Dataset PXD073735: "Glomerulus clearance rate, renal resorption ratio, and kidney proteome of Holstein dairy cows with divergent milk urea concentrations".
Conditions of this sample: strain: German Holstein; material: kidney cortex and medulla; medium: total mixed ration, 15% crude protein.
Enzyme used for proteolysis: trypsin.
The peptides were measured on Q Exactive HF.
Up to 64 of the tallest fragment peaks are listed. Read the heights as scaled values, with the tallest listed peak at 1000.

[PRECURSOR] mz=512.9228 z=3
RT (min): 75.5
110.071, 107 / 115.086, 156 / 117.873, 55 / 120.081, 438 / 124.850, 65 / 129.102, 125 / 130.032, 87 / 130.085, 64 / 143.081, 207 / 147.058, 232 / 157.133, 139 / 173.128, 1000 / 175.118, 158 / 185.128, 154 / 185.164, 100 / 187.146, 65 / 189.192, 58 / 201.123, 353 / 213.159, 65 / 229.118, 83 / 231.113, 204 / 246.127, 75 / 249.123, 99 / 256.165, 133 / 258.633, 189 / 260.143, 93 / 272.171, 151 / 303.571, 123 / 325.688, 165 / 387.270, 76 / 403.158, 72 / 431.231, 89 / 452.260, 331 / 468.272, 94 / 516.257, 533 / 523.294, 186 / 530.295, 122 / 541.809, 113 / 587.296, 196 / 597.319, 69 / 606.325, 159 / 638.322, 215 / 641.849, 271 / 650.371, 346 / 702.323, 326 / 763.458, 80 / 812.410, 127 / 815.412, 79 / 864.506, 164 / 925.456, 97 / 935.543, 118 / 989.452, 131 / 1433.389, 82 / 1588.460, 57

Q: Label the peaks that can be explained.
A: y1 +R (175.118) | y2 +P (272.171) | y4 +PM(+15.99) (516.257) | y4²⁺ (258.633) | y5 +A (587.296) | y6 +D (702.323) | y7 +L (815.412) | y8 +C(+71.04) (989.452) | b2 +SI (201.123) | y4-CH4SO (452.260) | y5-CH4SO (523.294) | y6-CH4SO (638.322) | y8-CH4SO (925.456) | b4-H2O (431.231) | b5-H2O (530.295) | a2 (173.128) | internal LD (229.118) | internal FT-H2O (231.113) | internal FT (249.123) | immonium F (120.081)

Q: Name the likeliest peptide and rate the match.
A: SIFTVC(+71.04)LDAPM(+15.99)PR
Probability correct: 99%
Alternatives: n/a
Further peaks fit a co-eluting peptide: AALAEFATLHGPALR, 3+, precursor 513.29. Ions: b2 (143.081) | b3 (256.165) | y6 (650.371) | y7 (763.458) | y8 (864.506) | y9 (935.543)